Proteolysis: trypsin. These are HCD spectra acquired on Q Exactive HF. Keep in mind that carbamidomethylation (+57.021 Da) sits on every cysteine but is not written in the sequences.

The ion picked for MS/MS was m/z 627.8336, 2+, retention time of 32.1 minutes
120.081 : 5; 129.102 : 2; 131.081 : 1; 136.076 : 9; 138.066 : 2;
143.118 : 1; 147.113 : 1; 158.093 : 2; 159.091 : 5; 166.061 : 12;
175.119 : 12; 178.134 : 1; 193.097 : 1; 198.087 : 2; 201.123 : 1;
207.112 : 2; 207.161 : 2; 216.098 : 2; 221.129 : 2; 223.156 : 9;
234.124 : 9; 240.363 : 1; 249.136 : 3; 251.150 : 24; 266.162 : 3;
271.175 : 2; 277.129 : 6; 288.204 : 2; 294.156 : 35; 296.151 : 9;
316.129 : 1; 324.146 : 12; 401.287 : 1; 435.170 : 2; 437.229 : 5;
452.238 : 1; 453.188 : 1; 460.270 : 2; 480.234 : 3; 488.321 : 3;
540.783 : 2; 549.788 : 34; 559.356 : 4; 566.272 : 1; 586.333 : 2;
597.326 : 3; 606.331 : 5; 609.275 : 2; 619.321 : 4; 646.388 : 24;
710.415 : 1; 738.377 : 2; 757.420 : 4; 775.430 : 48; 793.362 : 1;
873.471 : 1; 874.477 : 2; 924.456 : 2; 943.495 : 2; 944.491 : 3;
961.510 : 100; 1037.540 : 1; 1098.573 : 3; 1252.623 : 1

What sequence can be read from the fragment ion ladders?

In neutral form, the 2+ precursor at m/z 627.8336 has a mass of 1253.653 Da.

The y-ion series, read from the C-terminus, with a start of 19.018 (water plus a proton):
y1 175.119: +156.101 = R
y2 288.204: +113.085 = L/I
y3 401.287: +113.083 = L/I
y4 488.321: +87.034 = S
y5 559.356: +71.035 = A
y6 646.388: +87.032 = S
y7 775.430: +129.042 = E
y8 961.510: +186.080 = W
y9 1098.573: +137.063 = H
Beyond the last y ion, up to the whole peptide (MH+): 156.09 = possibly R, or G + V

With a proton (1.007) as the starting point, the b ladder from the N-terminus reads:
b2 294.156: +293.149 = possibly H + R
b3 480.234: +186.078 = W
b4 609.275: +129.041 = E

Sequence with mass gaps: <156.09>HWESASLLR. Any L could be I.

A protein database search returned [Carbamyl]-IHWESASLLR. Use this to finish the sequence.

156.09: [Carbamyl]-I, 156.090 by calculation
The whole peptide comes to 1253.652 Da, against 1253.653 measured.

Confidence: high, 85%
Peaks accounted for: a1 = 129.10; y1-NH3 = 158.09; immonium W = 159.09; y1 = 175.12; internal SL = 201.12; a2 = 266.16; y2-NH3 = 271.18; y2 = 288.20; b2 = 294.16; internal HW-CO = 296.15; internal WE = 316.13; internal HW = 324.15; y3 = 401.29; a3 = 452.24; internal HWE = 453.19; b3 = 480.23; y4 = 488.32; b9^2+ = 540.78; y9^2+ = 549.79; y5 = 559.36; b4 = 609.28; precursor-NH3^2+ = 619.32; y6 = 646.39; y7-H2O = 757.42; y7 = 775.43; y8-H2O = 943.50; y8-NH3 = 944.49; y8 = 961.51; y9 = 1098.57